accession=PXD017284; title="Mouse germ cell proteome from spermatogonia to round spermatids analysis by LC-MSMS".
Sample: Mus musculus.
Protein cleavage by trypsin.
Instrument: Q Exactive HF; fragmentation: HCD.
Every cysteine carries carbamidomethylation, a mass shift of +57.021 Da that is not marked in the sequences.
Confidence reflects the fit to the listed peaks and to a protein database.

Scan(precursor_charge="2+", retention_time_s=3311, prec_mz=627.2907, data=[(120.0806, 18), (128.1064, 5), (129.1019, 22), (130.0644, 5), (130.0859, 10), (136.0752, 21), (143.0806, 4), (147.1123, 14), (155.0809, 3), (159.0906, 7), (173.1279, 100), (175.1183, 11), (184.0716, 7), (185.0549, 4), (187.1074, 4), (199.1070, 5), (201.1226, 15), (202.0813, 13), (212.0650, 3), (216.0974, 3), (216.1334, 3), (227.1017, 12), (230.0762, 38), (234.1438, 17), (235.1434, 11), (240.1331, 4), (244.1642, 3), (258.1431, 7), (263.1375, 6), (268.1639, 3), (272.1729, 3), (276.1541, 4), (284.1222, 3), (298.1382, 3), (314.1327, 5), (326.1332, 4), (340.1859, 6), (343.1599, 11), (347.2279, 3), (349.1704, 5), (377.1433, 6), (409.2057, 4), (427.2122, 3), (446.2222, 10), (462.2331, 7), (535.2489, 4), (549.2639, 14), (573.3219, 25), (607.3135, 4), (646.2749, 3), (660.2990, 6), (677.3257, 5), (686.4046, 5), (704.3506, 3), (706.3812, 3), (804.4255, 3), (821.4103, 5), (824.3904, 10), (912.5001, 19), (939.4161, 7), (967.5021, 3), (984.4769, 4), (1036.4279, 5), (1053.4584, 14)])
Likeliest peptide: SLNDFQSWEK
Assignment confidence: 0.99
Not ruled out: none found
PTMs: none | Mass error: -4.4 ppm | Share of listed intensity explained: 47% | Bond coverage: 8 of 9 | Precursor neutral mass: 1252.567 Da | Stretches of unproven order: S1-L2
Matched peaks: a2 (173.1279), y1-H2O (129.1019), imm. F (120.0806), b2 (201.1226), y4 (549.2639), y8 (1053.4584), y1 (147.1123), y1-NH3 (130.0859), y6 (824.3904), y3 (462.2331), imm. W (159.0906), y7 (939.4161), y2-H2O (258.1431), int. NDF (377.1433), y5-NH3 (660.2990), y5 (677.3257), y8-NH3 (1036.4279), y2 (276.1541), int. QS (216.0974), b3-NH3 (298.1382)
Looks chimeric with: NDIPEIPESIK, charge 2, m/z 627.83; its peaks: b2 (230.0762), b3 (343.1599), y3 (347.2279), y5 (573.3219), y6 (686.4046), y8 (912.5001)